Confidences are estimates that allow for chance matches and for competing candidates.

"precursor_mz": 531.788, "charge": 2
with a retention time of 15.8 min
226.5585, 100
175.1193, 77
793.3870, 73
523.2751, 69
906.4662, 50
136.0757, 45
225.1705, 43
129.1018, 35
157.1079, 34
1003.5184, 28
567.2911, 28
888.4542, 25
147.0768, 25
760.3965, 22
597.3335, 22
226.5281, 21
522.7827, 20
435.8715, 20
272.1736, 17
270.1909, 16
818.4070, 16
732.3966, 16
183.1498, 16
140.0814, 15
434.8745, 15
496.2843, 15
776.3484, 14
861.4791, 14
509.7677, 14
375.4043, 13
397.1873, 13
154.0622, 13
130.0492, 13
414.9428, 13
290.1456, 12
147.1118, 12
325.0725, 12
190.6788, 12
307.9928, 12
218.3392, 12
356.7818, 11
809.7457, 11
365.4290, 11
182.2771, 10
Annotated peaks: y1 +R = 175.1193, y4 +TYQ = 567.2911, y6 +PE = 793.3870, y7 +L = 906.4662, b2 +RL = 270.1909, b4 +PE = 496.2843, b5 +T = 597.3335, b6 +Y = 760.3965, b7 +Q = 888.4542, y1-H2O = 157.1079, y6-NH3 = 776.3484, a6 = 732.3966, precursor-H2O++ = 522.7827, precursor-NH3++ = 523.2751, Imm-Y = 136.0757
Top hit: RLPETYQR (99%)
Chemical formula: C46H75N15O14
Backbone bonds with an ion: 6 of 7
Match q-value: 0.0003

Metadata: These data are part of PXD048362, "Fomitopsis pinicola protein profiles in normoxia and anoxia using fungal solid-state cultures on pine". Origin (species): Fomitopsis pinicola. Digestion: trypsin. Acquired on Orbitrap Exploris 480.